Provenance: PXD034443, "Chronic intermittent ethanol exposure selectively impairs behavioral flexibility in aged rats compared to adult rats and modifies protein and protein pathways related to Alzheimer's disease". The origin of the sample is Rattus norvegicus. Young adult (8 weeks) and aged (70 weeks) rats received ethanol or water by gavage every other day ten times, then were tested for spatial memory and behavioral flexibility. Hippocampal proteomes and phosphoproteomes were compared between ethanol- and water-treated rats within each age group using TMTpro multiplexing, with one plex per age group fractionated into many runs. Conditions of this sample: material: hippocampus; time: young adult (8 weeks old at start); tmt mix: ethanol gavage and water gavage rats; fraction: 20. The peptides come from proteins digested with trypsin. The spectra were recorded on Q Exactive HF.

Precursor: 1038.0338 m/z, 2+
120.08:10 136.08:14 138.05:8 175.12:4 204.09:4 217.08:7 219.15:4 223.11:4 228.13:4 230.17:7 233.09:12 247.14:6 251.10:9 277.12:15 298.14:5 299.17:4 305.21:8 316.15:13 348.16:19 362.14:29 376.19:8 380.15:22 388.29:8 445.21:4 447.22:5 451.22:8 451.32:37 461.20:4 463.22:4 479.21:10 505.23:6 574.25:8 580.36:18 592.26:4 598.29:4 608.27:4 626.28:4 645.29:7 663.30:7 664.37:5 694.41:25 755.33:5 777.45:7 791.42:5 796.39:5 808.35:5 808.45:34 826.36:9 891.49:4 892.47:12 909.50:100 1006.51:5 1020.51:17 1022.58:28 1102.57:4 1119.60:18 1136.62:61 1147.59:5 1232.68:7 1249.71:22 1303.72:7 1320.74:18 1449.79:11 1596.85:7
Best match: YSEVFEAINITNNEK[+304.2071], very strong, 99%
Modifications: a TMTpro tag on K15 | Chemical formula: C86[13C]7H144N20[15N]2O31 | Mass error: -0.6 ppm | Explained intensity: 86% | Cleavages seen: 13 of 14 | Order not fixed by the main ion series: Y1-S2
Ion assignments: 120.08 = imm(F) | 136.08 = imm(Y) | 217.08 = internal SE | 219.15 = internal VF-CO | 223.11 = a2 | 228.13 = internal IN | 233.09 = b2-H2O | 247.14 = internal VF | 251.10 = b2 | 277.12 = internal FE | 298.14 = internal SEV-H2O | 299.17 = internal AIN | 305.21 = intact tag | 316.15 = internal SEV | 348.16 = internal FEA | 362.14 = b3-H2O | 376.19 = internal EVF | 380.15 = b3 | 447.22 = internal VFEA | 451.22 = a4 | 451.32 = y1 | 461.20 = b4-H2O | 463.22 = internal SEVF | 479.21 = b4 | 505.23 = internal EVFE | 580.36 = y2 | 598.29 = a5 | 608.27 = b5-H2O | 626.28 = b5 | 694.41 = y3 | 755.33 = b6 | 791.42 = y4-NH3 | 808.35 = b7-H2O | 808.45 = y4 | 826.36 = b7 | 891.49 = y5-H2O | 892.47 = y5-NH3 | 909.50 = y5 | 1022.58 = y6 | 1119.60 = y7-NH3 | 1136.62 = y7 | 1232.68 = y8-NH3 | 1249.71 = y8 | 1303.72 = y9-NH3 | 1320.74 = y9 | 1449.79 = y10 | 1596.85 = y11